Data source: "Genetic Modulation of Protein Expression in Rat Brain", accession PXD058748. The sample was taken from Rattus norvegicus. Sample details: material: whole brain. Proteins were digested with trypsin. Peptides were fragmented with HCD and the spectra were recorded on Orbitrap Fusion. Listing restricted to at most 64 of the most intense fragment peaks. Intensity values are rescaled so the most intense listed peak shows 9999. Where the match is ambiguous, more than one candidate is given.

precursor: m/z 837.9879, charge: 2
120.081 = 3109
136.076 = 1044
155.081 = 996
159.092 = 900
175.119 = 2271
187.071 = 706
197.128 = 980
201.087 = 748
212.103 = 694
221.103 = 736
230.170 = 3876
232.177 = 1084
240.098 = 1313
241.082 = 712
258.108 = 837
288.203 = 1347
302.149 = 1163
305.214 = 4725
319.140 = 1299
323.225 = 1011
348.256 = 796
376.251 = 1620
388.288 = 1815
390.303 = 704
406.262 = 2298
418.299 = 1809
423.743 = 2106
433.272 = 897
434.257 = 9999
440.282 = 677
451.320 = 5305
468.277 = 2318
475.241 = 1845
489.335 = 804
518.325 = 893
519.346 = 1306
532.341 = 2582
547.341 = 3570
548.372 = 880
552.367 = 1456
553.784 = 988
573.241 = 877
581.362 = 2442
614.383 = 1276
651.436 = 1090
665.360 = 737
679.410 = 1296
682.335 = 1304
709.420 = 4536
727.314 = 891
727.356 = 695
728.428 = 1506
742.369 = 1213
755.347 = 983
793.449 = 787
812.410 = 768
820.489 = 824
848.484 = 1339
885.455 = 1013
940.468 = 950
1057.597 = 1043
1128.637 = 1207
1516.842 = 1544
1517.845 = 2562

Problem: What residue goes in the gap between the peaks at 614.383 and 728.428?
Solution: gap=114.045; residue=asparagine (N); residue mass=114.043

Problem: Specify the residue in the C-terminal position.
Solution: K = lysine.

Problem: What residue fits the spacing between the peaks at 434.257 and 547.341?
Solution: The difference is 113.084, which corresponds to leucine or isoleucine (L/I), residue mass 113.084.

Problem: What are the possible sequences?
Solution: (+304.21)-ELPGFVNYK(+304.21)
Confidence: 99%

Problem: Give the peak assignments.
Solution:
m/z 434.257: b1
m/z 451.320: y1
m/z 305.214: intact tag
m/z 547.341: b2
m/z 120.081: imm. F
m/z 406.262: a1
m/z 728.428: y3
m/z 848.484: b5
m/z 519.346: a2
m/z 614.383: y2
m/z 1128.637: y7
m/z 302.149: internal PGF
m/z 136.076: imm. Y
m/z 820.489: a5

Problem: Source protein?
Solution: Interferon-induced GTP-binding protein Mx2 (Mx2, P18589), residues 442 to 450 (shared; other genes: 2).

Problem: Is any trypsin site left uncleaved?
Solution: No.

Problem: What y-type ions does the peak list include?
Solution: y1, y2, y3 and y7.